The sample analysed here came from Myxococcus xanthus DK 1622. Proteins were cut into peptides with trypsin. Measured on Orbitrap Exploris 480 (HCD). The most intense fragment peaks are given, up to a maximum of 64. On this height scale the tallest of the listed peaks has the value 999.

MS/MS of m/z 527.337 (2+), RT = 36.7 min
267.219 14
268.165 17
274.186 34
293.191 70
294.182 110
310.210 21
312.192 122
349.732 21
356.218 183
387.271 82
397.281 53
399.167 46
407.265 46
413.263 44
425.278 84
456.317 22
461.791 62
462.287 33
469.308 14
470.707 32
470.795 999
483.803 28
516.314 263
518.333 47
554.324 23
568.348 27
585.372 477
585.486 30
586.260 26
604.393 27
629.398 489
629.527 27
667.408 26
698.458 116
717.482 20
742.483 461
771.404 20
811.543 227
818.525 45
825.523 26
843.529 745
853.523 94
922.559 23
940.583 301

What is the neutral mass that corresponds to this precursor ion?
1052.659 Da; that is (m/z − 1.00728) times 2.

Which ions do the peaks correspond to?
y2 at 274.186 | b3-H2O at 294.182 | b3 at 312.192 | internal LLE at 356.218 | y3 at 387.271 | a4 at 397.281 | b4-H2O at 407.265 | y7-H2O^2+ at 413.263 | b4 at 425.278 | y8-H2O^2+ at 461.791 | y8^2+ at 470.795 | y4 at 516.314 | p-H2O^2+ at 518.333 | y5 at 629.398 | b6 at 667.408 | y6 at 742.483 | y7-H2O at 825.523 | y7 at 843.529 | y8 at 940.583

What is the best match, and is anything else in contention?
LPTLLELVR
Est. probability: 0.99

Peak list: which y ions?
y2, y3, y4, y5, y6, y7 and y8.

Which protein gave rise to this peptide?
Lipoprotein (MXAN_0530, Q1DEX4), residues 201 to 209.

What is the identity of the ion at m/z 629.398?
The annotation at m/z 629.398 is y5, which stands for the last 5 residues (LELVR), charge 1+.